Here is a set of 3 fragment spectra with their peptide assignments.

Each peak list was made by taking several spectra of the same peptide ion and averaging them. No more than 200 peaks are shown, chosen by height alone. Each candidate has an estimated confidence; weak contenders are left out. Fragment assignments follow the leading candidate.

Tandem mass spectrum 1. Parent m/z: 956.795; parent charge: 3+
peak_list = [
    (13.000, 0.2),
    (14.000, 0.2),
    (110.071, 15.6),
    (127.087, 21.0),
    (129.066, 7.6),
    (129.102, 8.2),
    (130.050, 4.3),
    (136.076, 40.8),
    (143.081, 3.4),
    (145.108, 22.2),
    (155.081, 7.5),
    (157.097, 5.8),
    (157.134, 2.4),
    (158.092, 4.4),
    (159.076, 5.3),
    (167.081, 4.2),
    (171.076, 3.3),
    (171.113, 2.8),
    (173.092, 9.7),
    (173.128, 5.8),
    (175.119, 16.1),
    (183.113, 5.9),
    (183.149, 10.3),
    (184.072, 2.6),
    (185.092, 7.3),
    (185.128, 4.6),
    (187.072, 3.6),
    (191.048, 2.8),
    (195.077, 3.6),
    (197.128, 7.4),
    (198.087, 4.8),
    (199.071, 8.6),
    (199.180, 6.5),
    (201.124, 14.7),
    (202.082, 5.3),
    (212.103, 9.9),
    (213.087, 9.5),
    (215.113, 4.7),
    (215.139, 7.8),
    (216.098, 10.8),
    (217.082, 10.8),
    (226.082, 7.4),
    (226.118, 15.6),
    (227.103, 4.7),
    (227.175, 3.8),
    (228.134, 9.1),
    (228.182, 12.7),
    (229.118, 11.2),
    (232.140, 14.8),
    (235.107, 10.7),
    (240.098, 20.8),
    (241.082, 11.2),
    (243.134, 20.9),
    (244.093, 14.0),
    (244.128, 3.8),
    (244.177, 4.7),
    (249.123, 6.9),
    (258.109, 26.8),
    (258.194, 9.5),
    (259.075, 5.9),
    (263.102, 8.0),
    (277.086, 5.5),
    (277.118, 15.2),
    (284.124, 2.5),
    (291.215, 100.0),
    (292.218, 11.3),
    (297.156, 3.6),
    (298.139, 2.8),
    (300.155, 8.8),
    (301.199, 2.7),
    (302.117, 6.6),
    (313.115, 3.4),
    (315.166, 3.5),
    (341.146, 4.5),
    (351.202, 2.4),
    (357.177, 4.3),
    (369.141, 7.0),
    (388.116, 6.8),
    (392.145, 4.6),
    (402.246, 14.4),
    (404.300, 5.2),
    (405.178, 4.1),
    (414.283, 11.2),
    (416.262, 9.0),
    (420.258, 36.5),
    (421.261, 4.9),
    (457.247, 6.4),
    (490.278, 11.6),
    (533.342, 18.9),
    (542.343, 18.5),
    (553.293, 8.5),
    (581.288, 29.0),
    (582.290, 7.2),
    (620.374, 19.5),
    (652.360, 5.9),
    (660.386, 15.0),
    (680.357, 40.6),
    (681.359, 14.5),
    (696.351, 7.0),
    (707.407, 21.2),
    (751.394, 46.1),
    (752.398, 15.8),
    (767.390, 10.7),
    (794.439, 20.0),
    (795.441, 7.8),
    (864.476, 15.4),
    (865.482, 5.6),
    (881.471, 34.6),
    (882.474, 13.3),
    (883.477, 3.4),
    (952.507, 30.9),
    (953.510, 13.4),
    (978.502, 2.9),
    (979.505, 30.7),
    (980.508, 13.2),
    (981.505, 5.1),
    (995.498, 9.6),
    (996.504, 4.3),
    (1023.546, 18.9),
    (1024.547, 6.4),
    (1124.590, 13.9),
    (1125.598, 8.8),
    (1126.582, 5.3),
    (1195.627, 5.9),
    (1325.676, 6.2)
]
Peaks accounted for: 136.076 imm Y, 143.081 internal AA, 145.108 whole tag, 157.134 internal AL-CO, 159.076 internal AS, 171.113 internal VA, 173.128 internal SL-CO, 183.113 internal SL-H2O, 185.128 internal AL, 201.124 internal SL, 215.139 internal LE-CO, 229.118 internal LD, 235.107 internal DF-CO, 240.098 internal EQ-H2O, 243.134 internal LE, 249.123 internal FE-CO, 258.109 internal EQ, 258.194 b1, 263.102 internal DF, 277.118 internal FE, 291.215 y1, 292.218 y1 isotope, 300.155 internal ALD, 392.145 internal DFE, 402.246 y2-H2O, 405.178 internal FEQ, 420.258 y2, 421.261 y2 isotope, 533.342 y3, 553.293 a3, 581.288 b3, 582.290 b3 isotope, 620.374 y4, 652.360 a4, 680.357 b4, 681.359 b4 isotope, 707.407 y5, 751.394 b5, 752.398 b5 isotope, 794.439 y6, 795.441 y6 isotope, 864.476 b6, 865.482 b6 isotope, 881.471 y7, 882.474 y7 isotope, 883.477 y7 2nd isotope, 952.507 y8, 953.510 y8 isotope, 979.505 b7, 980.508 b7 isotope, 981.505 b7 2nd isotope, 1023.546 y9, 1024.547 y9 isotope, 1126.582 b8
Possible identities: {"[+144.1021]-LC[+57.0215]YVALDFEQEMAMAASSSSLEK[+144.1021]": 0.99}
Bonds covered: 16 of 22

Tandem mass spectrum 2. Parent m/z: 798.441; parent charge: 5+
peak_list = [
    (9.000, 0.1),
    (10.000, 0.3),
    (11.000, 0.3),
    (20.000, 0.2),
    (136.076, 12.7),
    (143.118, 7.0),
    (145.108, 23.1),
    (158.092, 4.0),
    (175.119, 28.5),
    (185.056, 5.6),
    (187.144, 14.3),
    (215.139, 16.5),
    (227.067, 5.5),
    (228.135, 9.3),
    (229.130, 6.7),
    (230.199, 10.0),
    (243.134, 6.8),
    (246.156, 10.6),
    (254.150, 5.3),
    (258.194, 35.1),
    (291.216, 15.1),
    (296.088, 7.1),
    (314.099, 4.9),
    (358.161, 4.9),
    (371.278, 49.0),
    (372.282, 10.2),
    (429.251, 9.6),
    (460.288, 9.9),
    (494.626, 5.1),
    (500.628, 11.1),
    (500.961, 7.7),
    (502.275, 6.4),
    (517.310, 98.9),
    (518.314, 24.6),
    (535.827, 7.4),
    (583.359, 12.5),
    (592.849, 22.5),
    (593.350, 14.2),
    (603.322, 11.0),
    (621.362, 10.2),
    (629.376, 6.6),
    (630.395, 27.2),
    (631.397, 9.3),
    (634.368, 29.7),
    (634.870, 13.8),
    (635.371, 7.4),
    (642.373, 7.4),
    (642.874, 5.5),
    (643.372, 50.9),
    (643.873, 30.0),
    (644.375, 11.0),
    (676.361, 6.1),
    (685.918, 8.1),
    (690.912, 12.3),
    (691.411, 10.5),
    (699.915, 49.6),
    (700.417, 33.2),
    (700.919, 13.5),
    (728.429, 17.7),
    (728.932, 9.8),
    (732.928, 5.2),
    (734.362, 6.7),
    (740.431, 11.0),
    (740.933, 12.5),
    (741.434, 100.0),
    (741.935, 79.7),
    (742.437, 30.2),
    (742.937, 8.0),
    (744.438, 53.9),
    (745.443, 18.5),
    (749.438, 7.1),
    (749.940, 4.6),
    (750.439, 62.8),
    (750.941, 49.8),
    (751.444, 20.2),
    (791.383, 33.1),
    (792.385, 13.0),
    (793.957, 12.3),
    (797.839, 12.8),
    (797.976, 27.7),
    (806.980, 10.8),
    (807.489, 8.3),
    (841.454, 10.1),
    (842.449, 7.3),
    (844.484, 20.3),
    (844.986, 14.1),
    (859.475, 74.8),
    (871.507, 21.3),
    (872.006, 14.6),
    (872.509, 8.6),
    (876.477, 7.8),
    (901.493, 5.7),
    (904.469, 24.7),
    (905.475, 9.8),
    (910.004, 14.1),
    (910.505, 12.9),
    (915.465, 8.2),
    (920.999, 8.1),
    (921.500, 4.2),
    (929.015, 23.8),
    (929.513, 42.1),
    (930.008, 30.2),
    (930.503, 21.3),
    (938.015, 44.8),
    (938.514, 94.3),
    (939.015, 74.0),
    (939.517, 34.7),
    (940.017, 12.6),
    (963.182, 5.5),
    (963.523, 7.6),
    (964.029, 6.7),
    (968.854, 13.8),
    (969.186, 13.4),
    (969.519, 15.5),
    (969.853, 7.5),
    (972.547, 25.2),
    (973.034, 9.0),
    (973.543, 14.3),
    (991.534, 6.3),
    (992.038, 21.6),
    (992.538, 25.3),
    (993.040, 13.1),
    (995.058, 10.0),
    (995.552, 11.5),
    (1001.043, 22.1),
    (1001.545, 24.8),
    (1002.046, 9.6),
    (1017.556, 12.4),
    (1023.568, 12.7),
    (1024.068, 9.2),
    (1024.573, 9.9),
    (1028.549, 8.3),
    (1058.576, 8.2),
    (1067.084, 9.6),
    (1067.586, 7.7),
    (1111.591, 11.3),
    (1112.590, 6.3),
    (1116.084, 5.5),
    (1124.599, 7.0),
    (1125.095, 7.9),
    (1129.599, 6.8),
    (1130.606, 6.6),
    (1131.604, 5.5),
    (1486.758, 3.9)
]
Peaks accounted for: 145.108 whole tag, 158.092 y1-NH3, 175.119 y1, 187.144 internal TL-CO, 215.139 internal TL, 228.135 internal IN, 229.130 y2-NH3, 230.199 a1, 243.134 internal IE, 246.156 y2, 258.194 b1, 358.161 internal IED, 371.278 b2, 372.282 b2 isotope, 460.288 y4, 502.275 internal K[+144.1021]ND, 517.310 y5, 518.314 y5 isotope, 535.827 b7^2+, 583.359 b4, 592.849 b8^2+, 593.350 b8^2+ isotope, 603.322 internal DK[+144.1021]TN, 630.395 y6, 631.397 y6 isotope, 634.368 b9-H2O^2+, 634.870 b9-H2O^2+ isotope, 635.371 b9-H2O^2+ 2nd isotope, 643.372 b9^2+, 643.873 b9^2+ isotope, 644.375 b9^2+ 2nd isotope, 690.912 b10-H2O^2+, 691.411 b10-H2O^2+ isotope, 699.915 b10^2+, 700.417 b10^2+ isotope, 700.919 b10^2+ 2nd isotope, 741.434 b11-H2O^2+, 741.935 b11-H2O^2+ isotope, 742.437 b11-H2O^2+ 2nd isotope, 742.937 b11-H2O^2+ 3rd isotope, 744.438 y7, 745.443 y7 isotope, 750.439 b11^2+, 750.941 b11^2+ isotope, 751.444 b11^2+ 2nd isotope, 806.980 b12^2+, 807.489 b12^2+ isotope, 841.454 y8-NH3, 842.449 y8-NH3 isotope, 871.507 b13^2+, 872.006 b13^2+ isotope, 872.509 b13^2+ 2nd isotope, 929.015 b14^2+, 929.513 y16-NH3^2+, 930.008 y16-NH3^2+ isotope, 930.503 y16-NH3^2+ 2nd isotope, 938.015 y16^2+, 938.514 y16^2+ isotope, 939.015 y16^2+ 2nd isotope, 939.517 y16^2+ 3rd isotope, 968.854 b23^3+, 969.186 b23^3+ isotope, 969.519 b23^3+ 2nd isotope, 969.853 b23^3+ 3rd isotope, 992.038 b16-H2O^2+, 992.538 b16-H2O^2+ isotope, 993.040 b16-H2O^2+ 2nd isotope, 1001.043 b16^2+, 1001.545 b16^2+ isotope, 1002.046 b16^2+ 2nd isotope
Possible identities: {"[+144.1021]-IIPDK[+144.1021]TNNTLTIEDSGIGMTK[+144.1021]NDLINNLGTIAR": 0.99}
Bonds covered: 20 of 32

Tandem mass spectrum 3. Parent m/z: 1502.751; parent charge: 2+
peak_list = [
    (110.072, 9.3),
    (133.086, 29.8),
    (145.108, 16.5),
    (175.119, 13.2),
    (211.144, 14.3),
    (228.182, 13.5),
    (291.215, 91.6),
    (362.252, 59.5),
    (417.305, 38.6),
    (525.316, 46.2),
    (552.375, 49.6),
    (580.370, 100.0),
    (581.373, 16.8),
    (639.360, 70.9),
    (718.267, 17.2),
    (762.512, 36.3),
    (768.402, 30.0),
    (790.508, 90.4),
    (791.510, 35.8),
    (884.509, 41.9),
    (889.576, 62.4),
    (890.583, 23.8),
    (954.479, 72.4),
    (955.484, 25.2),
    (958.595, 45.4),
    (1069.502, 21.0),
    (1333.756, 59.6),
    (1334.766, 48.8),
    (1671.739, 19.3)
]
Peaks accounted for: 145.108 whole tag, 211.144 internal PI, 291.215 y1, 362.252 y2, 417.305 b1, 525.316 y3, 552.375 a2, 580.370 b2, 581.373 b2 isotope, 639.360 y4, 718.267 internal PFDQDD, 762.512 a4, 768.402 y5, 790.508 b4, 791.510 b4 isotope, 889.576 b5, 890.583 b5 isotope, 954.479 y6, 955.484 y6 isotope, 958.595 b6-H2O, 1069.502 y7, 1333.756 b9, 1334.766 b9 isotope, 1671.739 y12
Possible identities: {"[+144.1021]-K[+144.1021]YPIVSIEDPFDQDDWENYAK[+144.1021]": 0.99}
Bonds covered: 12 of 20
Protein: Enolase (ENO, Q8IJN7)

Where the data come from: Origin (species): Plasmodium falciparum. Precursors were fragmented using HCD.